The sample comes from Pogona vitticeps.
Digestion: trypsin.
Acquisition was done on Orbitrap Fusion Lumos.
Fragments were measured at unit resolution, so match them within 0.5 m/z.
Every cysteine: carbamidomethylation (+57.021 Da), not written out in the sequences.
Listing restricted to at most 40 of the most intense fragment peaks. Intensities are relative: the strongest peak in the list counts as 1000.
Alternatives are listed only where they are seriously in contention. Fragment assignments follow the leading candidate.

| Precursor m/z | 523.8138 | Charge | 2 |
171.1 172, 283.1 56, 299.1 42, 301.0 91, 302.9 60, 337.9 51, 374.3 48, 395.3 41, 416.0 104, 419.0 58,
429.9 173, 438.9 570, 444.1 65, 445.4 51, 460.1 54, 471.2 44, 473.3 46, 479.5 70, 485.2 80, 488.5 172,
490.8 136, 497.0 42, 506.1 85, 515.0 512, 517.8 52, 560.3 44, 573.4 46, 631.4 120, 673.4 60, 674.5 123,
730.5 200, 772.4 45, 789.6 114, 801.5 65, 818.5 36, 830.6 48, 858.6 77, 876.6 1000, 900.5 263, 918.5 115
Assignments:
| m/z | ion |
|---|---|
| 445.4 | y4 |
| 573.4 | y5 +K |
| 674.5 | y6 +T |
| 337.9 | y6++ |
| 789.6 | y7 +D |
| 395.3 | y7++ |
| 876.6 | y8 +S |
| 438.9 | y8++ |
| 488.5 | y9++ +V |
| 171.1 | b2 +AV |
| 730.5 | b7 |
| 801.5 | b8 +A |
| 900.5 | b9 +V |
| 772.4 | y7-NH3 |
| 858.6 | y8-H2O |
| 429.9 | y8-H2O++ |
| 515.0 | precursor-H2O++ |
Proposed peptide: AVSDTKKAVK
Match confidence: almost certain, 99%
Modified residues: none
Molecular formula: C45H83N13O15
Monoisotopic mass: 1045.6132 Da
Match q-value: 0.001
Stretches of unproven order: none